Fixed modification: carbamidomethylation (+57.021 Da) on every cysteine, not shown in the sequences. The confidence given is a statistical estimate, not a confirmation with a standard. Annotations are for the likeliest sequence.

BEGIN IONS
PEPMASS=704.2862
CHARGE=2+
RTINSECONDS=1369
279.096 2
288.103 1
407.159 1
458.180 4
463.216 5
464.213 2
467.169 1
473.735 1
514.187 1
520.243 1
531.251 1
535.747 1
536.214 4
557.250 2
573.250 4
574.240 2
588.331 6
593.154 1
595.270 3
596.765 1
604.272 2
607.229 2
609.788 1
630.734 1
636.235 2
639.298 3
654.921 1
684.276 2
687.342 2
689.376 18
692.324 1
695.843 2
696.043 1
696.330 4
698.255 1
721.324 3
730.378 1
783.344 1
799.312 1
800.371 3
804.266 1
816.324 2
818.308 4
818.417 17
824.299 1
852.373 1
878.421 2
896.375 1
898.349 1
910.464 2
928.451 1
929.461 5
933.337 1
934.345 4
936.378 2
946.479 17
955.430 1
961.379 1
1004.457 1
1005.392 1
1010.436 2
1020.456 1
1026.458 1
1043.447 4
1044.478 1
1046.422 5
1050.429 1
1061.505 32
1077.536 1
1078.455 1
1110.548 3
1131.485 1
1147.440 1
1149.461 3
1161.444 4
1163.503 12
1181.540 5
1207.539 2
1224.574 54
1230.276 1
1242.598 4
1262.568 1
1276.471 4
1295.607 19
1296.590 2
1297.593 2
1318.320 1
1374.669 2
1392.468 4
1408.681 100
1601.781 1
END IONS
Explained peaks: 574.240 b6, 818.308 b8, 933.337 b9, 467.169 b9++, 1046.422 b10, 1161.444 b11, 1276.471 b12, 816.324 y7-H2O
Ranking:
1. KSDGADEDDLDDI [very likely, 90%]
Modified residues: none | Molecular formula: C55H86N14O29 | Monoisotopic mass: 1406.5685 Da | Precursor error: -7.6 ppm | Cleavages seen: 6 of 12 | Protein's organism: Periconia digitata
Likely also present: LAYDQETDNLVK (2+, m/z 704.85): 463.216 b4, 588.331 y5, 689.376 y6, 818.417 y7, 946.479 y8, 1050.429 b9, 1061.505 y9, 1295.607 y11

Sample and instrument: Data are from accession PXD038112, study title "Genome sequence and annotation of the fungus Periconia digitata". The biological source of the sample is Periconia digitata. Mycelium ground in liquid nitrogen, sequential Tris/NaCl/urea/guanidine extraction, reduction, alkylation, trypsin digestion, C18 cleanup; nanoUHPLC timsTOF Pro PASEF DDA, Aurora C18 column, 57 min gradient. Experimental condition: strain: Y3 (CNCM I-4278); material: mycelium. Cleaved with trypsin. MS/MS acquired on timsTOF Pro.